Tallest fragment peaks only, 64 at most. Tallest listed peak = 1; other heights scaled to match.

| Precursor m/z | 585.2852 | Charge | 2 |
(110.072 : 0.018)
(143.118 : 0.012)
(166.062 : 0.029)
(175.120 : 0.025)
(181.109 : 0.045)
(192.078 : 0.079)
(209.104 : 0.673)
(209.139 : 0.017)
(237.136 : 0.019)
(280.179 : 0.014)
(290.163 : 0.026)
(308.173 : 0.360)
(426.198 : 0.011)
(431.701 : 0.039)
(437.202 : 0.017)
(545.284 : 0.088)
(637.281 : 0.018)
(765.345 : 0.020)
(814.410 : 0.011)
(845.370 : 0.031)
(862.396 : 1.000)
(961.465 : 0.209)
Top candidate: AHVPQAEMMR
Confidence in the match: confident, 99%
PTMs: none | Calculated mass: 1168.5481 Da | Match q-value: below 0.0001 | Protein match: Elongation factor G (DEACI_2069, A0A8S0VWZ4) | Location: 621-630 | Organism: Acididesulfobacillus acetoxydans | Neutral mass: 1168.556 Da | Residues the ladder does not order: A1-H2, A6-E7
What each peak is: immonium H = 110.072; y1 = 175.120; a2 = 181.109; b2 = 209.104; int. HV-CO = 209.139; int. HV = 237.136; a3 = 280.179; b3-H2O = 290.163; b3 = 308.173; int. PQAE = 426.198; y7++ = 431.701; y3 = 437.202; y5 = 637.281; y6 = 765.345; y7-NH3 = 845.370; y7 = 862.396; y8 = 961.465

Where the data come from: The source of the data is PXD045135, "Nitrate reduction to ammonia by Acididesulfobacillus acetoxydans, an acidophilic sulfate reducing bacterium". The sample originates from Acididesulfobacillus acetoxydans. Sample details: strain: DSM 29876; material: cells; medium: anoxic basal medium with glycerol and yeast extract; time: mid-exponential phase; treatment: sulfate as electron acceptor (20 mM sulfate). Peptides were produced with trypsin as the protease. Instrument and fragmentation method: Orbitrap Exploris 480, HCD.